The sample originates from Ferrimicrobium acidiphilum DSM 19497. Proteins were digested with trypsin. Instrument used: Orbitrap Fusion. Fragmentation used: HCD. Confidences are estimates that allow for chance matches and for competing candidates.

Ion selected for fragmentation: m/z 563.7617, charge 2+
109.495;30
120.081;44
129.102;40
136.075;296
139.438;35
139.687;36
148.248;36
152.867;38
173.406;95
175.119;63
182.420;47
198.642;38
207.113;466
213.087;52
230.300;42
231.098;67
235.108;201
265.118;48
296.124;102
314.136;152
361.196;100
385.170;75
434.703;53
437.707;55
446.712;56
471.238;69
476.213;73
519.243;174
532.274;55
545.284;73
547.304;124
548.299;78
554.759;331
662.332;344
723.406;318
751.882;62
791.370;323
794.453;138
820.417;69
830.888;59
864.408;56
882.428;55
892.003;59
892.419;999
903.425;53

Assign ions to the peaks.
{"imm(Y)": 136.075, "y1": 175.119, "a2": 207.113, "internal TE-H2O": 213.087, "internal TE": 231.098, "b2": 235.108, "internal YT": 265.118, "y2": 361.196, "y7-H2O²⁺": 437.707, "y7²⁺": 446.712, "y8-H2O²⁺": 519.243, "y4": 547.304, "p-H2O²⁺": 554.759, "y5": 662.332, "y6": 791.370, "y7": 892.419}

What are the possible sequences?
AYTEDSVWR (prob. 99%)